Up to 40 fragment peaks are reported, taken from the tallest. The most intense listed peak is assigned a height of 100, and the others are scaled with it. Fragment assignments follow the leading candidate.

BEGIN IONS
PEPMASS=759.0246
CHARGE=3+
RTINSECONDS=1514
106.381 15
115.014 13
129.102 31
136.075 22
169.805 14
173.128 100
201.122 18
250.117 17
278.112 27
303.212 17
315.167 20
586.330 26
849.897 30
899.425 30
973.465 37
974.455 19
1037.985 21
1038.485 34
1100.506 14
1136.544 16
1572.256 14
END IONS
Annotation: y2 +KR 303.212; y5 +PAD 586.330; y9 973.465; y10 +Y 1136.544; y15++ 849.897; y16++ +V 899.425; y18++ +NY 1037.985; b2 +SI 201.122; b3 +N 315.167; a2 173.128; int(NY-CO) 250.117; int(NY) 278.112; imm Y 136.075; y18++ iso1 1038.485
Potential peptides:
1. SINYVDVYNAYGSDQPADKR 0.90
Elemental formula: C99H147N27O35; Monoisotopic mass: 2274.0553 Da; Explained intensity: 78%; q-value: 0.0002; Protein match: C_GCAxxG_C_C family protein (CPZ25_007970, A0A4P9C749); Neutral mass: 2274.052 Da

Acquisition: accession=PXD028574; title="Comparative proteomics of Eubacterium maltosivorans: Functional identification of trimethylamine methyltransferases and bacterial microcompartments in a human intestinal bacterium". Taxon: Eubacterium maltosivorans. Sample conditions: material: cells; medium: basal medium with 2.5 g/L peptone and 2.5 g/L yeast extract; time: late exponential phase. Digestion of the proteins employed trypsin. MS instrument: Orbitrap Exploris 480 | fragmentation: HCD.